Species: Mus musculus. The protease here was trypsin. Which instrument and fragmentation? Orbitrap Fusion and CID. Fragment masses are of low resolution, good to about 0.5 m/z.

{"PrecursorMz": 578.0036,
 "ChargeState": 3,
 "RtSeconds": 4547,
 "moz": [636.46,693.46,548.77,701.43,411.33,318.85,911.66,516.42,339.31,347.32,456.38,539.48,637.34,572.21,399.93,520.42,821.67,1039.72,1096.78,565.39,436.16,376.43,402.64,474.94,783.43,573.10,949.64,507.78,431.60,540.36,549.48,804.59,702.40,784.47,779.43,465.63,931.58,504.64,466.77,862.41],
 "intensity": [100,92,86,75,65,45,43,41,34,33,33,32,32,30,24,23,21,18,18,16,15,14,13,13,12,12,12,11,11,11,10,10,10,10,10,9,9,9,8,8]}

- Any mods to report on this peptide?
  Yes. Present: a TMT 6/10/11-plex tag on the N-terminus and a TMT 6/10/11-plex tag on K12.

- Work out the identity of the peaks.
  m/z 376.43: y1 +K[TMT6plex]
m/z 539.48: y2 +Y
m/z 636.46: y3 +P
m/z 318.85: y3²⁺
m/z 693.46: y4 +G
m/z 347.32: y4²⁺
m/z 821.67: y5 +Q
m/z 411.33: y5²⁺
m/z 516.42: y7²⁺ +PI
m/z 701.43: b5
m/z 399.93: b6²⁺ +P
m/z 911.66: b7 +I
m/z 456.38: b7²⁺
m/z 1039.72: b8 +Q
m/z 520.42: b8²⁺
m/z 1096.78: b9 +G
m/z 548.77: b9²⁺
m/z 804.59: y5-NH3
m/z 572.21: prec-H2O³⁺
m/z 540.36: y2 M+1
m/z 637.34: y3 M+1
m/z 702.40: b5 M+1

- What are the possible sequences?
    [TMT6plex]-SLAAEPIQGPYK[TMT6plex] - 99%

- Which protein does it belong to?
  Murinoglobulin-1 (Mug1, P28665), residues 193 to 204 (other genes whose proteins hold it: 2).